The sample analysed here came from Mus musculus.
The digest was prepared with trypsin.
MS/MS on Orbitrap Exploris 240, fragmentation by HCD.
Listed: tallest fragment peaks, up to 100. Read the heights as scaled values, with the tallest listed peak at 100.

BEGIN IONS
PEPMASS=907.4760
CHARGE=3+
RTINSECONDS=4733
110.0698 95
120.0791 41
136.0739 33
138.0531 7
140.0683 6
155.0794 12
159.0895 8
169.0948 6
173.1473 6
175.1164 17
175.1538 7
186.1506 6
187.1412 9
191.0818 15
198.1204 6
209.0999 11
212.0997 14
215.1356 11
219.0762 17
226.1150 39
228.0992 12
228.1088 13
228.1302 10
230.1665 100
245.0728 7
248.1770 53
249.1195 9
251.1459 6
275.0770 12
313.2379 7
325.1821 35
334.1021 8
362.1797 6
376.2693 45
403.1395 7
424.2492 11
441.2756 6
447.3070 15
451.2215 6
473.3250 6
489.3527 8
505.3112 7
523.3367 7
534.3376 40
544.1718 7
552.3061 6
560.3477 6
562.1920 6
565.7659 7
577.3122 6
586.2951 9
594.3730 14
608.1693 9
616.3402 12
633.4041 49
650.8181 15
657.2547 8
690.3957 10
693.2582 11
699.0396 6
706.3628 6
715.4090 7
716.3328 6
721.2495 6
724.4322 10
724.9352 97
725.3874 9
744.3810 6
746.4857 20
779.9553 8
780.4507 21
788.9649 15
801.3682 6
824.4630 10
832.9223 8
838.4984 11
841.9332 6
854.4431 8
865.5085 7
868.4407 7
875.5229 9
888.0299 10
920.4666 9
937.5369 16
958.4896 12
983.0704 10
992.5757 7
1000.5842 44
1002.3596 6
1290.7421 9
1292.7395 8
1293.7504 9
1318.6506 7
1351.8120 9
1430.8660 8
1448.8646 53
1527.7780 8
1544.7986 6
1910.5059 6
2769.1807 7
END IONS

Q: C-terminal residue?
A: The residue is lysine (K).

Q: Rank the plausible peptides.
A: M[Oxidation]ADC[Carbamidomethyl]GGLPQVVQPGK[TMT6plex]LTEAFK[TMT6plex]
Reliability: high, 99%

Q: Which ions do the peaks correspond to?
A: y1 376.2693, y2 523.3367, y3 594.3730, y5 824.4630, y6 937.5369, y8 1351.8120, y9 1448.8646, y9^2 724.9352, y10^2 788.9649, y11^2 838.4984, y12^2 888.0299, y14^2 1000.5842, b2 219.0762, b3 334.1021, b6 608.1693, b7 721.2495, y9-H2O 1430.8660, y10-H2O^2 779.9553, y10-NH3^2 780.4507, b2-CH4SO 155.0794, b6-CH4SO 544.1718, b7-CH4SO 657.2547, a2 191.0818, a7 693.2582, internal-GGL 228.1302, internal-C[Carbamidomethyl]GG 275.0770, internal-PQV 325.1821, internal-PQVV 424.2492, internal-PQVVQ 552.3061, imm F 120.0791, tag ion 230.1665

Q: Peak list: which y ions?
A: y1, y2, y3, y5, y6, y8, y9, y10, y11, y12 and y14.

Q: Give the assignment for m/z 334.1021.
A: mz=334.1021; ion=b3; description=the first 3 residues (MAD), charge 1+